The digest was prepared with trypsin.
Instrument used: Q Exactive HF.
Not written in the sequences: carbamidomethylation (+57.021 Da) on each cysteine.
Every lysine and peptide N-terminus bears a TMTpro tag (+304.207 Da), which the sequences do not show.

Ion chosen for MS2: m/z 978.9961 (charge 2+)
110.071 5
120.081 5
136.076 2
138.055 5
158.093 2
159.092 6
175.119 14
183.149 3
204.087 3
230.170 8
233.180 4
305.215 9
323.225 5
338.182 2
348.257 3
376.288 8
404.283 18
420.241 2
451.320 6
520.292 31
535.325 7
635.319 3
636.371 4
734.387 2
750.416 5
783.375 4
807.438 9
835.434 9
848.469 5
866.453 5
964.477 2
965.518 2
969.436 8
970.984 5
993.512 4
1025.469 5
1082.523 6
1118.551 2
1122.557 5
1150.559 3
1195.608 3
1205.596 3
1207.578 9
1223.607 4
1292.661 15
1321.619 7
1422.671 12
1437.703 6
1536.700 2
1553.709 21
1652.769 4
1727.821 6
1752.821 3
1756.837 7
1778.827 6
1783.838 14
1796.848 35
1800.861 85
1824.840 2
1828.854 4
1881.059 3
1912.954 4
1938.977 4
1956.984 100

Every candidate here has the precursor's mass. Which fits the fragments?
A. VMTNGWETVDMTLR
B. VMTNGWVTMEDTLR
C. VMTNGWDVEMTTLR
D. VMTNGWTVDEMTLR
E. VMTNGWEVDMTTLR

A = VMTNGWETVDMTLR.

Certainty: 99%
Interpreted peaks:
precursor	1956.984
y4	520.292
y13	1553.709
b1	404.283
y1	175.119
y12	1422.671
y10	1207.578
b5	807.438
y7	835.434
cleaved tag	305.215
a1	376.288
y11	1321.619
b2	535.325
b10	1437.703
Imm-W	159.092
b7	1122.557
b4	750.416
b6	993.512
b8	1223.607
b3	636.371
b12-NH3	1652.769
y5	635.319
y9	1150.559
a8	1195.608
b8-H2O	1205.596
y8	964.477
y6	734.387
a6	965.518
y1-NH3	158.093